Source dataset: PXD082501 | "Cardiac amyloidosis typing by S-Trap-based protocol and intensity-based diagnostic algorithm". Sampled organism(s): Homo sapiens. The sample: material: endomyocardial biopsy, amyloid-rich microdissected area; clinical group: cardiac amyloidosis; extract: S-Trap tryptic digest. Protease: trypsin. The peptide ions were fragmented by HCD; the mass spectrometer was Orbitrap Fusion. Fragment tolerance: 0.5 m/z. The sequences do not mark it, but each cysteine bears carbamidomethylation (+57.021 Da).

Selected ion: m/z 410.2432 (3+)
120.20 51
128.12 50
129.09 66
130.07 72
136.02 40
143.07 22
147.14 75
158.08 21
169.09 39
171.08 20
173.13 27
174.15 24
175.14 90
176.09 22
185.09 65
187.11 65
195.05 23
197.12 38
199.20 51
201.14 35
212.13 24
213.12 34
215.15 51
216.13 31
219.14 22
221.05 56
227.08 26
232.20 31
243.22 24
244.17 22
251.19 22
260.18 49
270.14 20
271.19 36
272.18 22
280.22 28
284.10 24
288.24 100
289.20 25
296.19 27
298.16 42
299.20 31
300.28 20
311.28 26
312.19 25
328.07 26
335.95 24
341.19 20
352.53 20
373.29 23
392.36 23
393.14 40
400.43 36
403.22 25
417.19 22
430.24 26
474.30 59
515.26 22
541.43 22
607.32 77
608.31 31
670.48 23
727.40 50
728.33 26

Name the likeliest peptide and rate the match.
LSQTEPVTLIK - high

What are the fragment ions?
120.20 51 none
128.12 50 none
129.09 66 y1-H2O
130.07 72 none
136.02 40 none
143.07 22 none
147.14 75 y1
158.08 21 none
169.09 39 none
171.08 20 none
173.13 27 a2
174.15 24 none
175.14 90 none
176.09 22 none
185.09 65 none
187.11 65 none
195.05 23 none
197.12 38 none
199.20 51 none
201.14 35 b2
212.13 24 none
213.12 34 none
215.15 51 none
216.13 31 none
219.14 22 none
221.05 56 none
227.08 26 none
232.20 31 none
243.22 24 y2-NH3
244.17 22 none
251.19 22 none
260.18 49 y2
270.14 20 none
271.19 36 none
272.18 22 none
280.22 28 b5++
284.10 24 none
288.24 100 none
289.20 25 none
296.19 27 none
298.16 42 none
299.20 31 none
300.28 20 none
311.28 26 none
312.19 25 none
328.07 26 none
335.95 24 y6++
341.19 20 none
352.53 20 none
373.29 23 y3
392.36 23 none
393.14 40 none
400.43 36 y7++
403.22 25 none
417.19 22 none
430.24 26 b4
474.30 59 y4
515.26 22 y9++
541.43 22 none
607.32 77 none
608.31 31 none
670.48 23 y6
727.40 50 none
728.33 26 none